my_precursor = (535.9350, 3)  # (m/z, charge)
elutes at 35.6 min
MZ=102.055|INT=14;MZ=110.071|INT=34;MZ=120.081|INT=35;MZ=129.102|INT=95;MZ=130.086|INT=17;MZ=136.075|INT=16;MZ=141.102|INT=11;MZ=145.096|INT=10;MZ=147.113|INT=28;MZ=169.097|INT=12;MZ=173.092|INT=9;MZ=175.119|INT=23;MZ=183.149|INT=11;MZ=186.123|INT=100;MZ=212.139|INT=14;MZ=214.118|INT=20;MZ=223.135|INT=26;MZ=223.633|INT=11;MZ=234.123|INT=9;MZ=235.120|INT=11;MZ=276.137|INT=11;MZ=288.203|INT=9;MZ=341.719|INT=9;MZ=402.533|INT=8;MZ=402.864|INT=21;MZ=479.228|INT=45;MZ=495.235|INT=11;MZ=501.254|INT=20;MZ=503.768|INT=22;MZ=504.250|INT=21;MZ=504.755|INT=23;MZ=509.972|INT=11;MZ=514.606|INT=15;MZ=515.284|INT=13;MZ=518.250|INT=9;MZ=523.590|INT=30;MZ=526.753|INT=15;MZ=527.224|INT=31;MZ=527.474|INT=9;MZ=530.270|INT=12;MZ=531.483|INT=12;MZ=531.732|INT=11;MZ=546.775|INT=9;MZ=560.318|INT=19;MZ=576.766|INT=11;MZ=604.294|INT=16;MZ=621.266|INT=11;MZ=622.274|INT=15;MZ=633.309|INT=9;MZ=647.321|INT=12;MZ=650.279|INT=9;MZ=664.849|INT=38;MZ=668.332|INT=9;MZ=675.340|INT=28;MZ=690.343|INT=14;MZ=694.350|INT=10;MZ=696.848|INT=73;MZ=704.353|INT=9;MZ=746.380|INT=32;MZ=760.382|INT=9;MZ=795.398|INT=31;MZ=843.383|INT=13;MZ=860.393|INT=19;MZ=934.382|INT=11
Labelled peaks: 175.119 (y1 +R), 560.318 (y5), 675.340 (y6 +D), 746.380 (y7 +A), 546.775 (y10++ +AM(ox)K), 604.294 (y11++ +D), 668.332 (y12++ +K), 696.848 (y13++ +G), 214.118 (b2 +NV), 664.849 (y13-CH4SO++), 186.123 (a2), 514.606 (parent-CH4SO+++), 530.270 (parent-NH3+++)
Rank 1: NVGKDAM(ox)KADGTINR - 90%
Mods: oxidation on M7; Formula: C64H112N22O24S; Bonds covered: 8 of 14; Observed mass: 1604.783 Da

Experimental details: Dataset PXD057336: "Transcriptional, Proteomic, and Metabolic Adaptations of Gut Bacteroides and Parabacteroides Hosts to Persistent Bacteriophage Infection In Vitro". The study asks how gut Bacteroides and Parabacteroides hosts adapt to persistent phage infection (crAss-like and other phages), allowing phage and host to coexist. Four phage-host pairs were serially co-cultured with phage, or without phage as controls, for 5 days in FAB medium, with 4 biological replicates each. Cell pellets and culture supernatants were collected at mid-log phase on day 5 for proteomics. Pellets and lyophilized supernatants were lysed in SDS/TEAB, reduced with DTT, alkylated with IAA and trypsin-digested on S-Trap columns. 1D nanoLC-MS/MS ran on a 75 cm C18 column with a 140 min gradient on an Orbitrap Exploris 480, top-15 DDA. Proteins were subjected to digestion with trypsin. The instrument in this experiment was Orbitrap Exploris 480; ions were fragmented by HCD.